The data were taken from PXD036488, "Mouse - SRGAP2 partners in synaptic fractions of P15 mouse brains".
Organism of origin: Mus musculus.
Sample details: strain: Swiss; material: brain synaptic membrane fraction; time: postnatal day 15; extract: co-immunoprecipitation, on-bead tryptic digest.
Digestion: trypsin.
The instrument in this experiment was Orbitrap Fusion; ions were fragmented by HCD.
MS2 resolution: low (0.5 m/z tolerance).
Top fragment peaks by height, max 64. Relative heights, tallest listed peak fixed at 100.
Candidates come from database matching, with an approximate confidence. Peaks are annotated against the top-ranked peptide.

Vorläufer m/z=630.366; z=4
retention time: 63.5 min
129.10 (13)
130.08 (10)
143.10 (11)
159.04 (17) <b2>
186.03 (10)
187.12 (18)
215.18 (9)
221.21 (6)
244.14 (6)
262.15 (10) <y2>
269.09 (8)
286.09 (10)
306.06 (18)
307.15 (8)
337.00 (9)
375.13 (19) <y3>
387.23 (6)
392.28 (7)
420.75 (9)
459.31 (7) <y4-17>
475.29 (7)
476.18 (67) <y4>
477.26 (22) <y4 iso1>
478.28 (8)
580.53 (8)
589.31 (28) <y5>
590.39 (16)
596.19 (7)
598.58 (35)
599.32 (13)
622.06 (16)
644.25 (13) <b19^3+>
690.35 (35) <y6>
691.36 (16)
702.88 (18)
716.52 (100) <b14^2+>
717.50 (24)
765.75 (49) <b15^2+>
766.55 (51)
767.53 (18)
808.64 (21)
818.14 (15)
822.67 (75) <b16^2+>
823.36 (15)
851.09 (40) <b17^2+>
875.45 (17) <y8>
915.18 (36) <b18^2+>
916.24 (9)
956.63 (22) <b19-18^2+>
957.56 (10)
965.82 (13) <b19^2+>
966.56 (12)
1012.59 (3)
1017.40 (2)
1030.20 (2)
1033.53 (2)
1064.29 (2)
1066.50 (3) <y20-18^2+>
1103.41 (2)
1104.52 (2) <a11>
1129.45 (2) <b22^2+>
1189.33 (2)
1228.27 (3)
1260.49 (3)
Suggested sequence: TGLPPSRRLPGAIDVIGQTITISR [0.90]
Molecular formula: C110H192N34O33 | Theoretical neutral mass: 2517.4391 Da | Protein: Isoform 3 of Pre-mRNA 3'-end-processing factor FIP1 (Fip1l1, Q9D824-3) | Residues: 242-265 | Species: Mus musculus | Neutral mass: 2517.435 Da | Order taken from the database: T1-G2, L3-D14, S23-R24